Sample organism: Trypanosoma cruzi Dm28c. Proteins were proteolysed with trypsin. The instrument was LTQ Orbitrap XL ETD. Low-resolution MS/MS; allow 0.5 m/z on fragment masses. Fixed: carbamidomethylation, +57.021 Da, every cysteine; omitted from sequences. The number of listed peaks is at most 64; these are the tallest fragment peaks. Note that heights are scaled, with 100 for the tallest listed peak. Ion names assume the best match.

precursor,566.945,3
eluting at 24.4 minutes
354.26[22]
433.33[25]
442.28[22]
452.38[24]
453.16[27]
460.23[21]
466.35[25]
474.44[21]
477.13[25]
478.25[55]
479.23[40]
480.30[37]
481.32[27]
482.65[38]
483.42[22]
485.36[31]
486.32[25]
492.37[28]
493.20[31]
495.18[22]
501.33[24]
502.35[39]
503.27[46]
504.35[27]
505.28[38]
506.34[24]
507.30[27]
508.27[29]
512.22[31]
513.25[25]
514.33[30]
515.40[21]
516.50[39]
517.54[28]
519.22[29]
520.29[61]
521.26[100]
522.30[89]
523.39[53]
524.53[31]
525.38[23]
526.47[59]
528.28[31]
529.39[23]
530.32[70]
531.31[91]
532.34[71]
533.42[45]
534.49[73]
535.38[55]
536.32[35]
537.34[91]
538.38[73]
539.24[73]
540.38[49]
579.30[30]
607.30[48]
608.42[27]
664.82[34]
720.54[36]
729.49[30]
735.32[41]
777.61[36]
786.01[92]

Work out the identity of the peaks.
b3-NH3+ or b6++ 354.26 | b4+ 442.28 | y4-H2O+ 460.23 | y4+ 478.25 | b5+ 579.30 | y5+ 607.30 | y11++ 664.82 | y12++ 729.49 | y6+ 735.32 | y13++ 786.01

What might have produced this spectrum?
KLEAHQQEQEAMTR - very strong

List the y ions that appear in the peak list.
y4, y5, y6, y11, y12 and y13.

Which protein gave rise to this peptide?
Cilia- and flagella-associated protein 45 (TCDM_03323, V5BJP2), residues 210 to 223.